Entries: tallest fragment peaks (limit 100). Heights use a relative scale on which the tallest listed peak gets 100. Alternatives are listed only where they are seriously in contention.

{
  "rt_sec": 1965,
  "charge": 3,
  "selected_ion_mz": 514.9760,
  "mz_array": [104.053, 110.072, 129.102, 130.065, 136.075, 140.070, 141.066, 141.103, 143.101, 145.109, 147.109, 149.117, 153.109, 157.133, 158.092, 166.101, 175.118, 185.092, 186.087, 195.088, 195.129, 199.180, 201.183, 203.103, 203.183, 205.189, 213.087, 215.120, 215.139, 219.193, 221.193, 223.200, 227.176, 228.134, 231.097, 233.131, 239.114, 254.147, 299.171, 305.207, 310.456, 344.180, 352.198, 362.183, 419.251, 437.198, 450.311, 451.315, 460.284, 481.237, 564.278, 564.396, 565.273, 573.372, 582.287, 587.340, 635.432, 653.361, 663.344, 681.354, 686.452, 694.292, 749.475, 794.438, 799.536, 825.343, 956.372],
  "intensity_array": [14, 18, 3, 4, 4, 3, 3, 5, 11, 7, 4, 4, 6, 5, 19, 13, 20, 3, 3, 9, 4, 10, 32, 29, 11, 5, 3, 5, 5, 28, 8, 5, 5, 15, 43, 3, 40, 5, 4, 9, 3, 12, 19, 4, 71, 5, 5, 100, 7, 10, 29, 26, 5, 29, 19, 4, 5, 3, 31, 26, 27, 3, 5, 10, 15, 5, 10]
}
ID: THIETVINALK(+304.21) - 99%
Mods: an iTRAQ 8-plex tag on K11
Elemental formula: C62[13C]7H119N18[15N]O20
Calculated mass: 1541.9084 Da
Order taken from the database: T1-H2
Ion assignments: 110.072 immonium H | 239.114 b2 | 299.171 int(INA) | 344.180 int(IET) | 352.198 b3 | 451.315 y1 | 481.237 b4 | 564.278 b5-18 | 564.396 y2 | 582.287 b5 | 635.432 y3 | 653.361 a6 | 663.344 b6-18 | 681.354 b6 | 749.475 y4 | 794.438 b7

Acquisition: The protease used was trypsin. The mass spectrometer used for acquisition was Q Exactive.